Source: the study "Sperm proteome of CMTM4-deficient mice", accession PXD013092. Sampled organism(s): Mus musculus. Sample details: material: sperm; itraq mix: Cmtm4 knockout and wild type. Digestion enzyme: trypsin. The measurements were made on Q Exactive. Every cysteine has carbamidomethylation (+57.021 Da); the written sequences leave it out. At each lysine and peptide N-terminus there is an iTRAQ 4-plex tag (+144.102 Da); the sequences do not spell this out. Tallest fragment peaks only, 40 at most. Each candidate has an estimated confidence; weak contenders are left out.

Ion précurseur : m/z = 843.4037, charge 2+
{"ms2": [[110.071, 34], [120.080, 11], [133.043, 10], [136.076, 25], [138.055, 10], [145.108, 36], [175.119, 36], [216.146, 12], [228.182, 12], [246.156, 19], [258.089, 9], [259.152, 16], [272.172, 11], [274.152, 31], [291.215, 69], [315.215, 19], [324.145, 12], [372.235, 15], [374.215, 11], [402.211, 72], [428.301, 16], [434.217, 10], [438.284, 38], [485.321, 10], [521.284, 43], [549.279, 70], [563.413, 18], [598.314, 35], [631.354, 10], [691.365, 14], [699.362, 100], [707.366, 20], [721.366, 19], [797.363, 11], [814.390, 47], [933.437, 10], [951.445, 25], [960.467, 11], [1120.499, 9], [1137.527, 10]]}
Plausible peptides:
1) EQFWHN(+0.98)TCFK: very strong
Molecular formula: C72[13C]6H108N18[15N]2O20S; Calculated mass: 1684.7911 Da; Intensity explained: 71%; Backbone bonds with an ion: 9 of 9; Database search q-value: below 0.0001; Protein match: Four and a half LIM domains 4 (Fhl4, Q8CDC8); Protein positions: 57-66; Order not shown by the fragments: none
Annotation: 699.36 [y4], 402.21 [b2], 549.28 [b3], 291.22 [y1], 814.39 [y5], 521.28 [a3], 438.28 [y2], 145.11 [whole tag], 598.31 [y3], 110.07 [Imm-H], 274.15 [b1], 951.45 [y6], 246.16 [a1], 324.15 [int. WH], 120.08 [Imm-F], 374.22 [a2], 797.36 [y5-NH3], 933.44 [y6-H2O], 133.04 [Imm-C(cam)], 1137.53 [y7], 1120.50 [y7-NH3]